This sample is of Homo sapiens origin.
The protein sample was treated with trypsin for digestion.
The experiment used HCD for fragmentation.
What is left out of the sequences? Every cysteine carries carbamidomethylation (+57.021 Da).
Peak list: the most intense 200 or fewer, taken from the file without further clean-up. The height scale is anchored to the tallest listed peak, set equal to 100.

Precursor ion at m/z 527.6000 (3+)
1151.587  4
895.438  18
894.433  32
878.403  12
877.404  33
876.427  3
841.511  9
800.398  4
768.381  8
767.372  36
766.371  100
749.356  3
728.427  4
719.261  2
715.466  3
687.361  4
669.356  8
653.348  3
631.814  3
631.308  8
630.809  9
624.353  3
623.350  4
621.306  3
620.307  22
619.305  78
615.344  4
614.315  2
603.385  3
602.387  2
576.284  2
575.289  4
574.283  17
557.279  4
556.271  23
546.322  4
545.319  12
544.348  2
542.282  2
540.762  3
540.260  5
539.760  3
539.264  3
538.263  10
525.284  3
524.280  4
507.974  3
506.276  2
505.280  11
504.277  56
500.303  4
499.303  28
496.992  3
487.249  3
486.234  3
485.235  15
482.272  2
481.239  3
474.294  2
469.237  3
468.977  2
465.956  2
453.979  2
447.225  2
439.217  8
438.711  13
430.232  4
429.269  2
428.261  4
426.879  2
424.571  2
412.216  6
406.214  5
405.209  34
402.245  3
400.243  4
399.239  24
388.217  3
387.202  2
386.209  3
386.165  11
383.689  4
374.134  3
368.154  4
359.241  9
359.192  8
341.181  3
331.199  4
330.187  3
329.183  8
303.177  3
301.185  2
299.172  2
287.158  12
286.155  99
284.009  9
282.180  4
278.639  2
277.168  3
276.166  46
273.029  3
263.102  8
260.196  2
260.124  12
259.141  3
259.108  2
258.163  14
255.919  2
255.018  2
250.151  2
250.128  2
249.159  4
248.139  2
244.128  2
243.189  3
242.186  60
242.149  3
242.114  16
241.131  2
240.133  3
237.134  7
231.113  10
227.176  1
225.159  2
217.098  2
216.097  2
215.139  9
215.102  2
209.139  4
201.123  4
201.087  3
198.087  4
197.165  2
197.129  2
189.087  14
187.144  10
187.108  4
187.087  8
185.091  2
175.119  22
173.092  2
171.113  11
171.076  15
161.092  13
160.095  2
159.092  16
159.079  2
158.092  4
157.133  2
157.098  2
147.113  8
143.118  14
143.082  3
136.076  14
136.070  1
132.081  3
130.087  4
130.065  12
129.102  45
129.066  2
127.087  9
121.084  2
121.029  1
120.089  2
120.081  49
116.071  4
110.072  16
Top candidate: TSAVASGLQFDVETR
Confidence in the match: 99%
Chemical formula: C67H109N19O25; Mass error: -3.8 ppm; Intensity explained: 53%; Bonds covered: 12 of 14; Protein: WD repeat and FYVE domain-containing protein 2 (WDFY2, Q96P53); Protein positions: 154-168; Taxon: Homo sapiens; Precursor neutral mass: 1579.778 Da; Residues whose order the peaks leave open: T1-S2, S6-G7
Identified fragments: 120.081 -> imm F | 121.084 -> imm F M+1 | 143.118 -> AV-CO internal | 158.092 -> y1-NH3 | 161.092 -> a2 | 171.076 -> b2-H2O | 171.113 -> AV internal | 175.119 -> y1 | 187.108 -> DV-CO internal | 189.087 -> b2 | 198.087 -> ASG-H2O internal | 215.102 -> DV internal | 216.097 -> ASG internal | 242.114 -> b3-H2O | 242.149 -> LQ internal | 244.128 -> y4-NH3++ | 259.141 -> y2-NH3 | 260.124 -> b3 | 263.102 -> FD internal | 276.166 -> y2 | 277.168 -> y2 M+1 | 299.172 -> GLQ internal | 329.183 -> SAVA internal | 330.187 -> SAVA internal M+1 | 331.199 -> a4 | 341.181 -> b4-H2O | 359.192 -> b4 | 383.689 -> y6++ | 387.202 -> y3-H2O | 405.209 -> y3 | 406.214 -> y3 M+1 | 412.216 -> b5-H2O | 430.232 -> b5 | 438.711 -> y7-H2O++ | 439.217 -> y7-H2O++ M+1 | 487.249 -> y4-NH3 | 504.277 -> y4 | 505.280 -> y4 M+1 | 556.271 -> b7-H2O | 557.279 -> b7-H2O M+1 | 574.283 -> b7 | 575.289 -> b7 M+1 | 576.284 -> y10++ | 619.305 -> y5 | 620.307 -> y5 M+1 | 621.306 -> y5 M+2 | 669.356 -> b8-H2O | 687.361 -> b8 | 766.371 -> y6 | 767.372 -> y6 M+1 | 768.381 -> y6 M+2 | 876.427 -> y7-H2O | 877.404 -> y7-NH3 | 878.403 -> y7-NH3 M+1 | 894.433 -> y7 | 895.438 -> y7 M+1